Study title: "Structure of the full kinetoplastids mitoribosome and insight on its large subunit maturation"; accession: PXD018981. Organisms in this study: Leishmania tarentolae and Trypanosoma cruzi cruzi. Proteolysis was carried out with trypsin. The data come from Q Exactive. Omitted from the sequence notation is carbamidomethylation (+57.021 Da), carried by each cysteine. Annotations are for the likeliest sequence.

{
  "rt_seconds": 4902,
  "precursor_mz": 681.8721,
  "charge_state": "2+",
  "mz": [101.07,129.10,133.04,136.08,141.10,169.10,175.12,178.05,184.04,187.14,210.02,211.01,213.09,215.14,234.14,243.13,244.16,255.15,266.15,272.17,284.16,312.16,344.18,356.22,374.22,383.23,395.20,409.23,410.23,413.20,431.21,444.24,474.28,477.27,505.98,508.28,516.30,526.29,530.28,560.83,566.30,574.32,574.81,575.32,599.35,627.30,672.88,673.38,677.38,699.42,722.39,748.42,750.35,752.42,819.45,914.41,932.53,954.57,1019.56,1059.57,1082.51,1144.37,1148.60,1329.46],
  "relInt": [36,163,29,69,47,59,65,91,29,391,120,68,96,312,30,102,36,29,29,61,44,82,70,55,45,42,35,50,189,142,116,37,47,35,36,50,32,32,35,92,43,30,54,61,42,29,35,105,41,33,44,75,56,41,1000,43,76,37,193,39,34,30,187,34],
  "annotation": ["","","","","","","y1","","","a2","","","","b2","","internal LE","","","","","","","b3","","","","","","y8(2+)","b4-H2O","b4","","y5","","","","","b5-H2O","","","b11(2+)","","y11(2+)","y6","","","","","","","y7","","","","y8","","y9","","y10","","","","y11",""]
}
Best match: TLESLPFTGKGGR (confident, 99%)
Mods: none | Molecular formula: C60H99N17O19 | Theoretical neutral mass: 1361.7303 Da | Error: -0.5 ppm | Intensity explained: 57% | Order not fixed by the main ion series: T1-L2, G9-G11